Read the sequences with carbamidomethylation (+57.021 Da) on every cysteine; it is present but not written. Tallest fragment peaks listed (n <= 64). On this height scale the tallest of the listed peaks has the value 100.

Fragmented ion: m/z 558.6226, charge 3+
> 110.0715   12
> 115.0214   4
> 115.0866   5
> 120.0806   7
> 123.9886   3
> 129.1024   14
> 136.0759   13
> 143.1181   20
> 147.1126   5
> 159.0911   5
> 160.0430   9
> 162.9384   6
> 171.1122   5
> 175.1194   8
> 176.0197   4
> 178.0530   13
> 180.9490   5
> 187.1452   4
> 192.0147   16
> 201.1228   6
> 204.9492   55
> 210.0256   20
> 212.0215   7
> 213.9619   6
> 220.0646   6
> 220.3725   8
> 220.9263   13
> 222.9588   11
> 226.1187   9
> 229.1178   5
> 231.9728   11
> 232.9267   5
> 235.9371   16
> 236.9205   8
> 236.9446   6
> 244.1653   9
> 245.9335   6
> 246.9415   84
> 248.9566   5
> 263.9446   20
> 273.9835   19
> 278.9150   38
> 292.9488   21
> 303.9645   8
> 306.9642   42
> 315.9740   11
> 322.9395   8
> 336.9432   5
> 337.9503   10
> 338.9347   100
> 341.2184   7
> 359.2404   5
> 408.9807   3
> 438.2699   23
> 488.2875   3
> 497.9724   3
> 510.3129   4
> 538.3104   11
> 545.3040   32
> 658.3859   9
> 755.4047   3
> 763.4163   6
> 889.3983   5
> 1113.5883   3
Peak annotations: y1+ +R (175.1194) | y3+ +LA (359.2404) | y4+ +E (488.2875) | y5+ +G (545.3040) | y6+ +L (658.3859) | y11+ (1113.5883) | b2+ +AV (171.1122) | a2+ (143.1181)
Top hit: AVM(ox)DKPADATLGELAR, probability 0.90
Modifications: oxidation on M3
Elemental formula: C70H120N20O25S
Theoretical neutral mass: 1672.8454 Da
Explained intensity: 10%
Bonds covered: 7 of 15
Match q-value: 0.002
Observed mass: 1672.846 Da
Order not fixed by the main ion series: A1-V2, M3-K5, P6-T10, L14-A15

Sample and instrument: Digested with trypsin. Spectra were acquired on Orbitrap Fusion. Fragment peaks have been charge-reduced to 1+ wherever their charge could be determined.